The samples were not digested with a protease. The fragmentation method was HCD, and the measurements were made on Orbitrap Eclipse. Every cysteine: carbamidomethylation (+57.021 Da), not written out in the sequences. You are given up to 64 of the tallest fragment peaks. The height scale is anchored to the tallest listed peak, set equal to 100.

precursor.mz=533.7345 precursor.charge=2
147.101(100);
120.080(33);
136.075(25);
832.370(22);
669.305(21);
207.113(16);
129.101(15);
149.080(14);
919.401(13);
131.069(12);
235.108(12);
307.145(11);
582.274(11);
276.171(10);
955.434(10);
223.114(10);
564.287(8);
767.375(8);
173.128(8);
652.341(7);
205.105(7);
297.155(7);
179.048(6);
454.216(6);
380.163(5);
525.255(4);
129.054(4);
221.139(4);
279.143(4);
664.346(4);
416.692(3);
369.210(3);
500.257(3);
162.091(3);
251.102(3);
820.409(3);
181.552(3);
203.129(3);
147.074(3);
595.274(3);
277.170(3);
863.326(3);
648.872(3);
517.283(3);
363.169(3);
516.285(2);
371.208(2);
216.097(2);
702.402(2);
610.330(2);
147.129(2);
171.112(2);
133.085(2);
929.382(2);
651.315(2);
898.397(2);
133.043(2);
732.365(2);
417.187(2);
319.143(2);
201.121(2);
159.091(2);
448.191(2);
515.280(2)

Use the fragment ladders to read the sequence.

Precursor m/z = 533.7345, charge = 2+, neutral mass = 1065.454 Da.

y ladder, read from the C-terminal end, beginning with water plus a proton (19.018):
y1 179.048: +160.030 = C(+57.02)
y2 307.145: +128.097 = K
y3 454.216: +147.071 = F
y4 525.255: +71.039 = A
y5 582.274: +57.019 = G
y6 669.305: +87.031 = S
y7 832.370: +163.065 = Y
y8 919.401: +87.031 = S
Going from the last y ion to the whole peptide (MH+): 147.06 = F

Peptide: FSYSGAFKC | calculated mass: 1065.459 Da.

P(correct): 0.99
Marked peaks: 120.080 = F immonium, 133.043 = C(cam) immonium, 136.075 = Y immonium, 179.048 = y(1), 207.113 = a(2), 216.097 = internal-SGA, 235.108 = b(2), 307.145 = y(2), 363.169 = internal-SGAF, 380.163 = b(3)-H2O, 416.692 = y(7)++, 454.216 = y(3), 525.255 = y(4), 582.274 = y(5), 669.305 = y(6), 832.370 = y(7), 919.401 = y(8)